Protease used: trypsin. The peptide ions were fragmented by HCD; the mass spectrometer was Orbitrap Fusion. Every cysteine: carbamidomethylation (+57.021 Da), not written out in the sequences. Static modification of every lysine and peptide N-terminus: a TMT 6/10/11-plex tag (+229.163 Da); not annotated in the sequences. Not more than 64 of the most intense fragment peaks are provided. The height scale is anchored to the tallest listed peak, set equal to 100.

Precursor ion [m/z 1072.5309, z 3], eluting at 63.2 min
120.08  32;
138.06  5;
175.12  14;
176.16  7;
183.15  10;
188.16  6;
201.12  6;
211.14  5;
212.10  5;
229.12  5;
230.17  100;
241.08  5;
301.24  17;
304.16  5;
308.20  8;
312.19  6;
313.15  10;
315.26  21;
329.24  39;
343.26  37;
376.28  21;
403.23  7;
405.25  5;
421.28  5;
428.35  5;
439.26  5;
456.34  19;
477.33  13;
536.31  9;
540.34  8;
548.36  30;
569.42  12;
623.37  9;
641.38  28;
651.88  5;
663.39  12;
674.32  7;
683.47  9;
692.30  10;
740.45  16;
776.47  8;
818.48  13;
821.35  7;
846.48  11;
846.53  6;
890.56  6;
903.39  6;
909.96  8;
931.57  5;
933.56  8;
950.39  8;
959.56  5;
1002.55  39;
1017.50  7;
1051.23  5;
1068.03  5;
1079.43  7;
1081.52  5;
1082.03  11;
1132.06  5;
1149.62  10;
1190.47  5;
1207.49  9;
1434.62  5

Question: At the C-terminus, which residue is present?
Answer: Arginine [R].

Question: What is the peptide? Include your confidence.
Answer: {"VPNTVFDFPPPLLDQVQEEECEVER": 0.99}

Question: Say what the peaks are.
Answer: 175.12 is y1; 304.16 is y2; 403.23 is y3; 692.30 is y5; 821.35 is y6; 950.39 is y7; 1079.43 is y8; 1207.49 is y9; 1434.62 is y11; 329.24 is b1; 540.34 is b3; 641.38 is b4; 740.45 is b5; 1002.55 is b7; 1149.62 is b8; 1190.47 is y9-NH3; 623.37 is b4-H2O; 301.24 is a1; 308.20 is int(PPL); 313.15 is int(PNT); 405.25 is int(PPPL); 421.28 is int(PPLL); 439.26 is int(PLLD); 536.31 is int(PPLLD); 674.32 is int(PNTVFD); 120.08 is F immonium; 230.17 is whole tag